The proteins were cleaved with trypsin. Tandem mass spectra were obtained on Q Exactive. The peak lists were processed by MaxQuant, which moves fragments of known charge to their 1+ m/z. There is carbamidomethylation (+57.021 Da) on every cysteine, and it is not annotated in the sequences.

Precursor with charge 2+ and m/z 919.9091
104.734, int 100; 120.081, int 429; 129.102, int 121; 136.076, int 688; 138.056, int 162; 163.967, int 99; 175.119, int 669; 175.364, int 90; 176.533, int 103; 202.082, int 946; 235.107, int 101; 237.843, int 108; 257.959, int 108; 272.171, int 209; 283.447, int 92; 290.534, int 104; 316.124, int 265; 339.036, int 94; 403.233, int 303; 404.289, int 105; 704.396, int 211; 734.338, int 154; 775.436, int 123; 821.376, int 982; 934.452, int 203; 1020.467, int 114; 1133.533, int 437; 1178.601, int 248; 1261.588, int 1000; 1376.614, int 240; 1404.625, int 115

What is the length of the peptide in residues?
Residue count: 17.

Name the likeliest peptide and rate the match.
#1 SNNFDGADENASTILDR (prob. 99%)

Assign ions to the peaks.
imm. F (120.08), y1 (175.12), b2 (202.08), b3 (316.12), y3 (403.23), y6 (704.40), y7 (775.44), y10 (1133.53), y12 (1261.59), y13 (1376.61)

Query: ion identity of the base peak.
The annotation at m/z 1261.588 is y12, which stands for the last 12 residues (GADENASTILDR), charge 1+.

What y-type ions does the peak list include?
y1, y3, y6, y7, y10, y12 and y13.

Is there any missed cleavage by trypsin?
No, none.

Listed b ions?
b2 and b3.